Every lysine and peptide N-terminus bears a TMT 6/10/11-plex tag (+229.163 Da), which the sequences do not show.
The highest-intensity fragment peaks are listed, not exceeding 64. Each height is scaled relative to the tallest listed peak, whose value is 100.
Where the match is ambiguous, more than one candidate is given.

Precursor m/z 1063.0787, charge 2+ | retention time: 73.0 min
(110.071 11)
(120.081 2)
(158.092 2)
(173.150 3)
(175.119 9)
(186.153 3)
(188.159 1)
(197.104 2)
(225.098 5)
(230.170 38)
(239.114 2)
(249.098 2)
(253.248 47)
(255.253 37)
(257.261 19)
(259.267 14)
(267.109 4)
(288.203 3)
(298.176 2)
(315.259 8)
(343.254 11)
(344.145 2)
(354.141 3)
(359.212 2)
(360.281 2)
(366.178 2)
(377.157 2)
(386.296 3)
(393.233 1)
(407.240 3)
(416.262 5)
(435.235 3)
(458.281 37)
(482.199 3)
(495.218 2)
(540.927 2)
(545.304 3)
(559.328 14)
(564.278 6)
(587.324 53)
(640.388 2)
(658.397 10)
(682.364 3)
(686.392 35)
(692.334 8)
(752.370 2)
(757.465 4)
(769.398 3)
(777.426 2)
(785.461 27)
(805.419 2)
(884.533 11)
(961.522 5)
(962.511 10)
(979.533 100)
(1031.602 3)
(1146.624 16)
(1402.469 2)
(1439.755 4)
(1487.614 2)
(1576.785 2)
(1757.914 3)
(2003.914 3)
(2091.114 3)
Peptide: LDEVVVFDPLSHEQLR (prob. 99%)
PTMs: only the fixed ones
Precursor error: +0.5 ppm
Share of listed intensity explained: 74%
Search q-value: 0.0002
Fragment matches:
(110.071 11) "Imm-H"
(120.081 2) "Imm-F"
(158.092 2) "y1-NH3"
(173.150 3) "unknown"
(175.119 9) "y1"
(186.153 3) "unknown"
(188.159 1) "unknown"
(197.104 2) "internal SH-CO"
(225.098 5) "internal SH"
(230.170 38) "whole tag"
(239.114 2) "internal HE-CO"
(249.098 2) "internal HE-H2O"
(253.248 47) "unknown"
(255.253 37) "unknown"
(257.261 19) "unknown"
(259.267 14) "unknown"
(267.109 4) "internal HE"
(288.203 3) "y2"
(298.176 2) "internal PLS"
(315.259 8) "a1"
(343.254 11) "b1"
(344.145 2) "internal DEV"
(354.141 3) "internal SHE"
(359.212 2) "unknown"
(360.281 2) "unknown"
(366.178 2) "unknown"
(377.157 2) "unknown"
(386.296 3) "unknown"
(393.233 1) "unknown"
(407.240 3) "unknown"
(416.262 5) "y3"
(435.235 3) "internal PLSH"
(458.281 37) "b2"
(482.199 3) "internal SHEQ"
(495.218 2) "unknown"
(540.927 2) "unknown"
(545.304 3) "y4"
(559.328 14) "a3"
(564.278 6) "internal PLSHE"
(587.324 53) "b3"
(640.388 2) "unknown"
(658.397 10) "a4"
(682.364 3) "y5"
(686.392 35) "b4"
(692.334 8) "internal PLSHEQ"
(752.370 2) "y6-NH3"
(757.465 4) "a5"
(769.398 3) "y6"
(777.426 2) "unknown"
(785.461 27) "b5"
(805.419 2) "unknown"
(884.533 11) "b6"
(961.522 5) "y8-H2O"
(962.511 10) "y8-NH3"
(979.533 100) "y8"
(1031.602 3) "b7"
(1146.624 16) "b8"
(1402.469 2) "unknown"
(1439.755 4) "y12"
(1487.614 2) "unknown"
(1576.785 2) "unknown"
(1757.914 3) "unknown"
(2003.914 3) "unknown"
(2091.114 3) "unknown"

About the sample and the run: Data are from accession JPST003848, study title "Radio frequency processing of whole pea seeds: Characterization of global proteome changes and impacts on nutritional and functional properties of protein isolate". Source organism: Lathyrus oleraceus subsp. oleraceus. The sample: material: seed protein isolate. Enzyme: trypsin. Note that the instrument was Q Exactive.